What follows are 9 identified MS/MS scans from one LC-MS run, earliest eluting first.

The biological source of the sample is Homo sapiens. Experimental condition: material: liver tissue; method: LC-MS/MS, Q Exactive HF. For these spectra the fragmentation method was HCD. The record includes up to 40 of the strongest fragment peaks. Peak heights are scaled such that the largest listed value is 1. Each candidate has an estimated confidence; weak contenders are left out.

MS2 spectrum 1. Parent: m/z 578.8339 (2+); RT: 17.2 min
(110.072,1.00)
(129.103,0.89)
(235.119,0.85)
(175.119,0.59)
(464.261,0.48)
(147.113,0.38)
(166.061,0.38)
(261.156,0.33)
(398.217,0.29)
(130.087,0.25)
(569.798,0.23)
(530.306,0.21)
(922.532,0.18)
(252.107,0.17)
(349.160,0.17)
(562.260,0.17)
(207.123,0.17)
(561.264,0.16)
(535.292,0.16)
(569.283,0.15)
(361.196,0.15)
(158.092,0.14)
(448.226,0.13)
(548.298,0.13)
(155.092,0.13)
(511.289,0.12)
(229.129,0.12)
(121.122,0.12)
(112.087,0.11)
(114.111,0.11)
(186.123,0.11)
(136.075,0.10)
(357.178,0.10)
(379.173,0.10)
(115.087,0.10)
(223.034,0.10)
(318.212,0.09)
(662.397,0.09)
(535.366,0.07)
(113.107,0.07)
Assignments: 147.113: y1, 261.156: y2, 398.217: y3, 511.289: y4, 922.532: y8, 530.306: y9 2+, 235.119: b2, 349.160: b3, 448.226: b4, 129.103: y1-H2O, 130.087: y1-NH3, 207.123: a2, 252.107: int(HN), 464.261: int(VLHN), 110.072: immonium H
First choice: PHNVVVLHNK
Posterior probability: 99%
Runners-up: none
Explained intensity: 60% | Source protein: Tensin-1 (TNS1, Q9HBL0) | Location: 230-239

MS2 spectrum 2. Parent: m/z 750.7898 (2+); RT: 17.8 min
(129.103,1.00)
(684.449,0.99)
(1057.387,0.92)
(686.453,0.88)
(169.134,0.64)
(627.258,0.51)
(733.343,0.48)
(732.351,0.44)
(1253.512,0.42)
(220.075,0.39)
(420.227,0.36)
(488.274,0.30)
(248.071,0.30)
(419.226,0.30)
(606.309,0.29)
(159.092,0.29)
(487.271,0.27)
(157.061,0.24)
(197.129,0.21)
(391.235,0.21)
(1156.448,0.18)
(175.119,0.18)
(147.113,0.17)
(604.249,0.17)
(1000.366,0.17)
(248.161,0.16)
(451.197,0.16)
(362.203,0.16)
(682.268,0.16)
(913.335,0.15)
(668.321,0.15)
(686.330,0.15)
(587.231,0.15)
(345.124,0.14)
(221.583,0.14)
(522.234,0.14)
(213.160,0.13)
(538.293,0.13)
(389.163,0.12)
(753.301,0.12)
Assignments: 147.113: y1, 451.197: y4, 522.234: y5, 682.268: y6, 753.301: y7, 913.335: y8, 1000.366: y9, 1057.387: y10, 1156.448: y11, 1253.512: y12, 627.258: y12 2+, 248.071: b2, 345.124: b3, 129.103: y1-H2O, 220.075: a2
First choice: C[Carbamidomethyl]SPVGSC[Carbamidomethyl]AC[Carbamidomethyl]AGSC[Carbamidomethyl]K
Posterior probability: 99%
Runners-up: none
Explained intensity: 40% | Source protein: Metallothionein-1X (MT1X, P80297) | Location: 7-20

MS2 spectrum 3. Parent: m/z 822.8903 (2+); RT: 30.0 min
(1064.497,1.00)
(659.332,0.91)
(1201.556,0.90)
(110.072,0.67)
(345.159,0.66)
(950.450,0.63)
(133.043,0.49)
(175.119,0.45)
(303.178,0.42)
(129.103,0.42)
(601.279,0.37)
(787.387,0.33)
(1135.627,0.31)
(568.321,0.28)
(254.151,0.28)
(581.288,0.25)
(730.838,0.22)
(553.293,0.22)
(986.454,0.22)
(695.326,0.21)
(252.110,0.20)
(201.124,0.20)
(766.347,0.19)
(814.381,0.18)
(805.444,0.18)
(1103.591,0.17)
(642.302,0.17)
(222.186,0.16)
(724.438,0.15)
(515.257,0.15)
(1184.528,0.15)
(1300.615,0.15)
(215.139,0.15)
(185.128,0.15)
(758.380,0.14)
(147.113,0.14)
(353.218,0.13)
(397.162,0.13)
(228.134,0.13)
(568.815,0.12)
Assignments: 175.119: y1, 303.178: y2, 659.332: y5, 787.387: y6, 950.450: y7, 1064.497: y8, 1201.556: y9, 601.279: y9 2+, 1300.615: y10, 730.838: y11 2+, 766.347: y12 2+, 185.128: b2, 345.159: b3, 581.288: b5, 695.326: b6, 986.454: b8, 642.302: y5-NH3, 1184.528: y9-NH3, 553.293: a5, 814.381: parent-NH3 2+, 228.134: int(VQ), 252.110: int(HN), 397.162: int(C[Carbamidomethyl]VH), 110.072: immonium H, 133.043: immonium C(cam)
First choice: LAC[Carbamidomethyl]VHNYQPC[Carbamidomethyl]VQR
Posterior probability: 99%
Runners-up: none
Explained intensity: 76% | Source protein: Endoplasmic reticulum aminopeptidase 1 (ERAP1, Q9NZ08) | Location: 734-746

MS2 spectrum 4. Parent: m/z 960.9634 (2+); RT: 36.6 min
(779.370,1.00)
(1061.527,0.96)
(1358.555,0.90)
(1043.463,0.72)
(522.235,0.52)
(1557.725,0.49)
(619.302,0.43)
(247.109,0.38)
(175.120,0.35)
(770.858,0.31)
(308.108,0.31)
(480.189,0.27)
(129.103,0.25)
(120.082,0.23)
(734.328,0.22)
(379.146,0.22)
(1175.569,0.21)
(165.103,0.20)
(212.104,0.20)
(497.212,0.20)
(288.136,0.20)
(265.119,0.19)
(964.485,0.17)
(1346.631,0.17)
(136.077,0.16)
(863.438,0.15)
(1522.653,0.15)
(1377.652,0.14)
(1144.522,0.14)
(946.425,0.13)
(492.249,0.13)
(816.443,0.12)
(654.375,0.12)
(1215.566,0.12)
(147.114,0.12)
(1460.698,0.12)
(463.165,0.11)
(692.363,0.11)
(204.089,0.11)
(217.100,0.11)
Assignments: 175.120: y1, 492.249: y4, 692.363: y6, 863.438: y8, 964.485: y9, 1061.527: y10, 1175.569: y11, 1346.631: y13, 1460.698: y14, 1557.725: y15, 779.370: y15 2+, 265.119: b2, 770.858: y15-NH3 2+, 247.109: b2-H2O, 212.104: int(PN), 497.212: int(PNGNN), 136.077: immonium Y
First choice: YTVPNGNNPTGNSLTSER
Posterior probability: 90%
Runners-up: none
Explained intensity: 47% | Source protein: Kynurenine/alpha-aminoadipate aminotransferase, mitochondrial (AADAT, Q8N5Z0) | Location: 195-212

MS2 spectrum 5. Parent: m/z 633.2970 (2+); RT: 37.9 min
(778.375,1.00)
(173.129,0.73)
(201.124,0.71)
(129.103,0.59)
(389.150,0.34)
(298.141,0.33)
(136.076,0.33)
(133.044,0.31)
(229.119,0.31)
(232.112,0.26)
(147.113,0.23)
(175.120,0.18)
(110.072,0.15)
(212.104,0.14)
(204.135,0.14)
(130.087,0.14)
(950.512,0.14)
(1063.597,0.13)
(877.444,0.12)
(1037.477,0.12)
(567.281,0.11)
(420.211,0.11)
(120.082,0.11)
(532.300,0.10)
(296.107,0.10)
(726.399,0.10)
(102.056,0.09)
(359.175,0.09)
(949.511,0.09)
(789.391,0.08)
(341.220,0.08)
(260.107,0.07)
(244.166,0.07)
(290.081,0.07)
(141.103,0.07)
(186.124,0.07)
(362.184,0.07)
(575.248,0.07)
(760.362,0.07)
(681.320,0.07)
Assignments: 147.113: y1, 204.135: y2, 420.211: y4, 567.281: y5, 681.320: y6, 778.375: y7, 877.444: y8, 1037.477: y9, 229.119: b2, 389.150: b3, 129.103: y1-H2O, 130.087: y1-NH3, 186.124: y2-H2O, 760.362: y7-H2O, 575.248: y10-NH3 2+, 201.124: a2, 212.104: int(PN), 232.112: int(C[Carbamidomethyl]V-CO), 260.107: int(C[Carbamidomethyl]V), 290.081: int(EC[Carbamidomethyl]), 359.175: int(PNF), 102.056: immonium E, 120.082: immonium F, 133.044: immonium C(cam)
First choice: VEC[Carbamidomethyl]VPNFSEGK
Posterior probability: 99%
Runners-up: none
Explained intensity: 66% | Source protein: Formimidoyltransferase-cyclodeaminase (FTCD, O95954) | Location: 5-15

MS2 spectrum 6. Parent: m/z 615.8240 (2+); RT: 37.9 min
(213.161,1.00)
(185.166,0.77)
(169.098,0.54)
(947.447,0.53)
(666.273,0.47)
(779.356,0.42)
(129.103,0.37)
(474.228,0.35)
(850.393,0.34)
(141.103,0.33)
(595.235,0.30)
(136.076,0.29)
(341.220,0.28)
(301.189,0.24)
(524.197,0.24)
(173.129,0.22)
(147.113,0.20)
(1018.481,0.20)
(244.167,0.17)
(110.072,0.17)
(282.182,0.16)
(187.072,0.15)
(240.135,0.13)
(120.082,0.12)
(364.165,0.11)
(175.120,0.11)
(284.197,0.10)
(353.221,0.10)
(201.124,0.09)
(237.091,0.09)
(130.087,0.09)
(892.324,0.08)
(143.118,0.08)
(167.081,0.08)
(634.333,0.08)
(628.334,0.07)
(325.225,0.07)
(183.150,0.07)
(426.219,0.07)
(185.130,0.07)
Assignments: 147.113: y1, 364.165: y3, 524.197: y4, 595.235: y5, 666.273: y6, 779.356: y7, 850.393: y8, 947.447: y9, 474.228: y9 2+, 1018.481: y10, 213.161: b2, 284.197: b3, 129.103: y1-H2O, 130.087: y1-NH3, 185.166: a2, 141.103: int(AP-CO), 169.098: int(AP), 185.130: int(LA), 240.135: int(APA), 282.182: int(LAP), 353.221: int(LAPA)
First choice: VLAPALAAC[Carbamidomethyl]GC[Carbamidomethyl]K
Posterior probability: 99%
Runners-up: none
Explained intensity: 73% | Source protein: Thymidine phosphorylase (TYMP, P19971) | Location: 128-139

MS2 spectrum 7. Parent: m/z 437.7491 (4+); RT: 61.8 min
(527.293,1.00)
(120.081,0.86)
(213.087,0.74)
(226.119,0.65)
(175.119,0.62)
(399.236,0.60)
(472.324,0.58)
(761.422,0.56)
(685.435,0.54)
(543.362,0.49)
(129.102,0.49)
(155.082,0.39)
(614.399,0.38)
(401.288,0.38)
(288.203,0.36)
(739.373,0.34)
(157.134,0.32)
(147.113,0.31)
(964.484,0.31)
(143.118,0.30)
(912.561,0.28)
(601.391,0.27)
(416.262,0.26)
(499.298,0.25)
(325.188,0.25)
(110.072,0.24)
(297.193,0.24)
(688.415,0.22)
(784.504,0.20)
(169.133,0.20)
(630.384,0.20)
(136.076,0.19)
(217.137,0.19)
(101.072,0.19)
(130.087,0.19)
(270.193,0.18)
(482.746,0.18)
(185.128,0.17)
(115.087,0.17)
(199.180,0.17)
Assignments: 175.119: y1, 288.203: y2, 401.288: y3, 472.324: y4, 543.362: y5, 614.399: y6, 685.435: y7, 784.504: y8, 912.561: y10, 270.193: b2, 399.236: b3, 527.293: b4, 739.373: b6, 964.484: b9, 482.746: b9 2+, 499.298: a4, 155.082: int(PG), 157.134: int(AI-CO), 185.128: int(AI), 213.087: int(PD), 226.119: int(QP), 325.188: int(PGAV), 101.072: immonium Q
First choice: RLEQPDPGAVAAAAILR
Posterior probability: 99%
Runners-up: none
Explained intensity: 65% | Source protein: Triokinase/FMN cyclase (TKFC, Q3LXA3) | Location: 551-567

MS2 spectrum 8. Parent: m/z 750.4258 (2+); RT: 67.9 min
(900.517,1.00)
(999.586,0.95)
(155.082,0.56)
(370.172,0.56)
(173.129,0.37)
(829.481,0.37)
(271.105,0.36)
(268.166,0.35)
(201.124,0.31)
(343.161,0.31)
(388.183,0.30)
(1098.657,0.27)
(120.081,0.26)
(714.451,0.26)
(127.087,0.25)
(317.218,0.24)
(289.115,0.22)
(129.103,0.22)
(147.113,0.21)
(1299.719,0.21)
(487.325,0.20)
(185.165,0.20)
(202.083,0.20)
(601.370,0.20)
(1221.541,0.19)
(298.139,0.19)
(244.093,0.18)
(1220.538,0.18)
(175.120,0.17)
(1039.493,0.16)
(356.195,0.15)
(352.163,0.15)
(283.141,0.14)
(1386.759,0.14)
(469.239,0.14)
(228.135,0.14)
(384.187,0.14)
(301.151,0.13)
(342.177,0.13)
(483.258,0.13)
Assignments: 147.113: y1, 317.218: y3, 487.325: y5, 601.370: y6, 714.451: y7, 829.481: y8, 900.517: y9, 999.586: y10, 1098.657: y11, 1299.719: y14, 1386.759: y15, 201.124: b2, 129.103: y1-H2O, 384.187: b5-H2O, 483.258: b6-H2O, 173.129: a2, 202.083: int(SGG), 228.135: int(LN), 289.115: int(SGGS), 301.151: int(GGSV), 343.161: int(DLN), 356.195: int(NGLA)
First choice: ISGGSVVADLNGLAVK
Posterior probability: 99%
Runners-up: none
Explained intensity: 59% | Source protein: Aldehyde oxidase (AOX1, Q06278) | Location: 1085-1100

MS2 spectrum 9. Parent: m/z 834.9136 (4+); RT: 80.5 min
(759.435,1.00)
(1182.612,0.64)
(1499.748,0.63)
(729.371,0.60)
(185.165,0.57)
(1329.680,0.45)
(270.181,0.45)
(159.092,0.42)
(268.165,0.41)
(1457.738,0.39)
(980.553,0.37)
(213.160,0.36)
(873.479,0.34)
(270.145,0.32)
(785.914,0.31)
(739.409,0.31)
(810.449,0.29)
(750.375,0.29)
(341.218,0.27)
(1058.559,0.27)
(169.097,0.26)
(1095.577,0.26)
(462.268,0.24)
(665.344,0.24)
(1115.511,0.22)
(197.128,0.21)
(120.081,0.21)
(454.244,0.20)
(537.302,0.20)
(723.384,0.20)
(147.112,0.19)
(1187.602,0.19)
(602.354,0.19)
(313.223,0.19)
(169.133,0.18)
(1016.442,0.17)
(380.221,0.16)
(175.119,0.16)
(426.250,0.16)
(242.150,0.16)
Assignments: 175.119: y1, 462.268: y4, 759.435: y7, 380.221: y7 2+, 873.479: y8, 1058.559: y10, 1187.602: y11, 1499.748: y14, 750.375: y14 2+, 1016.442: b9, 1115.511: b10, 268.165: int(VPA), 270.145: int(PAT), 454.244: int(PVAW), 537.302: int(PATPVA), 159.092: immonium W
First choice: TSDWLNANNVPATPVAWPSQEGQNPSLSSIR
Posterior probability: 90%
Runners-up: none
Explained intensity: 41% | Source protein: Carbamoyl-phosphate synthase [ammonia], mitochondrial (CPS1, P31327) | Location: 1394-1424